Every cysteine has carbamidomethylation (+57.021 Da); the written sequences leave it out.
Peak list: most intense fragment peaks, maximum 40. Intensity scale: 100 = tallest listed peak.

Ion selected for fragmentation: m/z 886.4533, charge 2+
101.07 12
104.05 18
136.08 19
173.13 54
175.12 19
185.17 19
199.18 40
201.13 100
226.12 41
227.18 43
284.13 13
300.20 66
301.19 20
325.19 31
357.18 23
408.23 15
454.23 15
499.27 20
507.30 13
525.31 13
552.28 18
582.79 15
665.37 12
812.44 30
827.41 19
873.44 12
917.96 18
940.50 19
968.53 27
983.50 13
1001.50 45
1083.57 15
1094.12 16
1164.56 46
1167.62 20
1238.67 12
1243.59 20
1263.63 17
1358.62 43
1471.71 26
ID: ATEMTANLIDQYFVR 0.90
PTMs: none | Intensity explained: 15% | Backbone bonds with an ion: 5 of 14 | Taxon: Carnobacterium divergens | Precursor neutral mass: 1770.892 Da | Stretches of unproven order: A1-T5, N7-L8, D10-V14
Peaks accounted for: 101.07 is Q immonium; 104.05 is M immonium; 136.08 is Y immonium; 175.12 is y1; 284.13 is b3-H2O; 827.41 is y6; 940.50 is y7; 1167.62 is y9; 1238.67 is y10
Likely also present: TVVIDCDGVFLTFER, charge 2, m/z 885.95; its peaks: 201.13 is b2; 300.20 is b3; 552.28 is y4; 665.37 is y5; 812.44 is y6; 968.53 is y8; 1083.57 is y9; 1243.59 is y10; 1358.62 is y11; 1471.71 is y12

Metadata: Sample conditions: material: bacterial cells; medium: meat simulation medium; time: exponential growth phase. Digested with trypsin. Instrument and fragmentation method: Q Exactive HF-X, HCD.